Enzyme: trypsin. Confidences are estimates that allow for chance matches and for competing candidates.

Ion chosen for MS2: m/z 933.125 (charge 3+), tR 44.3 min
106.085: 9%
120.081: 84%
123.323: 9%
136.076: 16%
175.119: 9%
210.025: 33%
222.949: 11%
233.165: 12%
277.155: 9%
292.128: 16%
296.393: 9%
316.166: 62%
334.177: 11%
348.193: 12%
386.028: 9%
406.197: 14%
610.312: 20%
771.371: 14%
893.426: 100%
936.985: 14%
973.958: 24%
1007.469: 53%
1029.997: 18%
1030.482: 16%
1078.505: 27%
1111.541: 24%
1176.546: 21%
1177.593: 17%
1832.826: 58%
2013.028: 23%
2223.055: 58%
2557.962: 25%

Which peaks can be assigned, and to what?
175.119: y1 | 610.312: y4 | 893.426: y7 | 1007.469: y8 | 1078.505: y9 | 1177.593: y10 | 771.371: y13++ | 1832.826: y15 | 1029.997: y17++ | 1111.541: y18++ | 334.177: b3 | 316.166: b3-H2O | 277.155: internal-YL | 292.128: internal-YQ | 348.193: internal-SFL | 406.197: internal-LEY | 120.081: F immonium | 136.076: Y immonium

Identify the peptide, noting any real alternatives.
VSFLEYLLYQYNSVANPADFC[+57.0215]KR
Reliability: firm
Could also be: n/a

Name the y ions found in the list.
y1, y4, y7, y8, y9, y10, y13, y15, y17 and y18.

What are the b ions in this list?
b3.

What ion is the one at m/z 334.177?
The m/z 334.177 peak is b3, meaning the first 3 residues (VSF), charge 1+.

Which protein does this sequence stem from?
Actin bundling protein (ACA1_260120, L8GG08), residues 133 to 155.